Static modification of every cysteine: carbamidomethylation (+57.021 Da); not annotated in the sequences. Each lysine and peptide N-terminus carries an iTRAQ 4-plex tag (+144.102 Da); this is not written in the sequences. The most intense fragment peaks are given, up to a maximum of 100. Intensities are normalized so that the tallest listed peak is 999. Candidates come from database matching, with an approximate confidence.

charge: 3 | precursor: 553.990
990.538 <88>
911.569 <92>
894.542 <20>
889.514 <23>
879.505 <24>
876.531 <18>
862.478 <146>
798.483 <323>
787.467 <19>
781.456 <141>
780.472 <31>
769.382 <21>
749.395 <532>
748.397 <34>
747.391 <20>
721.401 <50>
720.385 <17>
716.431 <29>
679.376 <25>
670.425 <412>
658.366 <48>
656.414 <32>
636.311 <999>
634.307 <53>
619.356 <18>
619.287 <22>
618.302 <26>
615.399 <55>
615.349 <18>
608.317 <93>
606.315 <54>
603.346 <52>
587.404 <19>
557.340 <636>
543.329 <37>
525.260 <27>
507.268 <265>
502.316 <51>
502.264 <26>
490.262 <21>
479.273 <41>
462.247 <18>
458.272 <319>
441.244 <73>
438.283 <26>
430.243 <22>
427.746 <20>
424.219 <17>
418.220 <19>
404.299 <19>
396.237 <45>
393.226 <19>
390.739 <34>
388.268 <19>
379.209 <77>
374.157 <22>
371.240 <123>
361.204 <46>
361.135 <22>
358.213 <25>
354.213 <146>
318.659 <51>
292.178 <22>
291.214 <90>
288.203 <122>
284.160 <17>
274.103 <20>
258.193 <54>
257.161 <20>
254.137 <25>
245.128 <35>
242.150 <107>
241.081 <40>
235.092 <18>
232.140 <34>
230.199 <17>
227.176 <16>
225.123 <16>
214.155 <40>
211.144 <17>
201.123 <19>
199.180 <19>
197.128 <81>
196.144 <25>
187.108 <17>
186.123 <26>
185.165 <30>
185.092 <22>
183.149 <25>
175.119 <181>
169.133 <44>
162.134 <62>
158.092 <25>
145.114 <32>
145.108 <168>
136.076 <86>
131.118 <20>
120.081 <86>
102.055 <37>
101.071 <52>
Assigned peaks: 175.12 [y1 +R], 371.24 [y3 +PV], 186.12 [y3++], 458.27 [y4 +S], 557.34 [y5 +V], 670.43 [y6 +I], 798.48 [y7 +Q], 911.57 [y8 +L], 232.14 [b1 +S], 379.21 [b2 +F], 507.27 [b3 +Q], 636.31 [b4 +E], 749.40 [b5 +I], 862.48 [b6 +L], 990.54 [b7 +Q], 158.09 [y1-NH3], 257.16 [y2-NH3], 354.21 [y3-NH3], 441.24 [y4-NH3], 780.47 [y7-H2O], 781.46 [y7-NH3], 390.74 [y7-H2O++], 894.54 [y8-NH3], 618.30 [b4-H2O], 619.29 [b4-NH3], 479.27 [a3], 608.32 [a4], 721.40 [a5], 169.13 [int PV-CO], 185.09 [int SP], 187.11 [int VS], 197.13 [int PV], 199.18 [int IL-CO], 214.16 [int LQ-CO], 227.18 [int IL], 242.15 [int LQ], 284.16 [int VSP], 101.07 [immonium Q], 102.06 [immonium E], 120.08 [immonium F], 145.11 [tag ion]
Candidate peptides:
1) SFQEILQIVSPVR (99%)
Chemical formula: C73[13C]3H126N19[15N]O21; Theoretical neutral mass: 1658.9477 Da; Share of listed intensity explained: 75%; Backbone bonds with an ion: 11 of 12; Protein: Protein MON2 homolog (Mon2, Q80TL7); Order taken from the database: P11-V12

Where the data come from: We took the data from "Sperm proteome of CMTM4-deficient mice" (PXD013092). Derived from Mus musculus. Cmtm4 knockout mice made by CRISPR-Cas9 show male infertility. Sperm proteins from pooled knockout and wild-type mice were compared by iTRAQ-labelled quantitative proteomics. Sample details: material: sperm; itraq mix: Cmtm4 knockout and wild type. The sample was digested using trypsin. Spectra were acquired on Q Exactive.